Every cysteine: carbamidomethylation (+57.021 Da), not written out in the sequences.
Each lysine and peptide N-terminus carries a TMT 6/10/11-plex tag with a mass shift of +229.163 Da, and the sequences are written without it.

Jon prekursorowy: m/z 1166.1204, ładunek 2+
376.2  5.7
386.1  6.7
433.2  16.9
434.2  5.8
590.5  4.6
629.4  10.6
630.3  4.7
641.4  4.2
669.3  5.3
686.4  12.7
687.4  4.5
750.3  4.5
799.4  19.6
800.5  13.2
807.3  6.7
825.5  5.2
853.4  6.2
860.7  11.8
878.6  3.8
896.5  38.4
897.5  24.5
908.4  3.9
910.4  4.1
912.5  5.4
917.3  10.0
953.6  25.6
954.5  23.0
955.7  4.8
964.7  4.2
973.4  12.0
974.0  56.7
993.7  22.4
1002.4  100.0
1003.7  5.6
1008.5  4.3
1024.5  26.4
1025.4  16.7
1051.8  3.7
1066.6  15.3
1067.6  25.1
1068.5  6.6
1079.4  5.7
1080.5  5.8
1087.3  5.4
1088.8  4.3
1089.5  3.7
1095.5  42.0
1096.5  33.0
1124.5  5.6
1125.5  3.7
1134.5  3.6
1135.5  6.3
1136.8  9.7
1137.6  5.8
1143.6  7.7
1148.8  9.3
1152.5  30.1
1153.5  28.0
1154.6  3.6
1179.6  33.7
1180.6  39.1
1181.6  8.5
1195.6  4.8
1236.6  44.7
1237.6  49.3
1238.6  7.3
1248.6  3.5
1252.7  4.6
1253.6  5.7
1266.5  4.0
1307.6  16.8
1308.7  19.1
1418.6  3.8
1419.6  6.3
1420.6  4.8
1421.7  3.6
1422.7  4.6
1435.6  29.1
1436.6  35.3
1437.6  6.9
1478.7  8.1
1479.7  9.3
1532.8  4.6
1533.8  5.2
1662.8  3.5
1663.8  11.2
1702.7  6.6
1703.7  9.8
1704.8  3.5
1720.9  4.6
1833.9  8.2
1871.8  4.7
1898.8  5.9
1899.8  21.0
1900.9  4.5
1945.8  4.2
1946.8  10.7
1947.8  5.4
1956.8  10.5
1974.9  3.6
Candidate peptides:
* VGP(ox)P(ox)GPSGNAGP(ox)P(ox)GPP(ox)GPVGK (fairly high, 85%)
* another sequence or form (very low, 15%)
Modified residues: oxidation on P3, oxidation on P4, oxidation on P12, oxidation on P13 and oxidation on P16
Formula: C96[13C]8H165N25[15N]2O33
Error: -0.4 ppm
Share of listed intensity explained: 59%
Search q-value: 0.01
Measured neutral mass: 2330.226 Da
Annotated peaks: 376.2 y1, 386.1 b2, 433.2 y2, 434.2 y2 iso1, 629.4 y4, 630.3 y4 iso1, 641.4 a5, 669.3 b5, 686.4 y5, 687.4 y5 iso1, 799.4 y6, 825.5 a7, 853.4 b7, 860.7 y17++, 878.6 y7-H2O, 896.5 y7, 897.5 y7 iso1, 910.4 b8, 917.3 y18++, 953.6 y8, 973.4 y19++, 1002.4 y20++, 1024.5 b9, 1025.4 b9 iso1, 1066.6 y9, 1067.6 a10, 1095.5 b10, 1096.5 b10 iso1, 1124.5 a11, 1134.5 b11-H2O, 1135.5 b11-NH3, 1152.5 b11, 1179.6 y10, 1236.6 y11, 1237.6 a12, 1248.6 b12-NH3, 1307.6 y12, 1418.6 b14-NH3, 1435.6 b14, 1478.7 y14, 1479.7 y14 iso1, 1532.8 b15, 1533.8 b15 iso1, 1662.8 y16, 1898.8 b19, 1945.8 y19

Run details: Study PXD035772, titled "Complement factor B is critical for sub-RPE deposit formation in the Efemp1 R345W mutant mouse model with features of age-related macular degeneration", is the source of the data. Source species: Mus musculus. The protein sample was treated with trypsin for digestion. The instrument in this experiment was Orbitrap Fusion Lumos; ions were fragmented by CID. Low-resolution MS/MS; allow 0.5 m/z on fragment masses.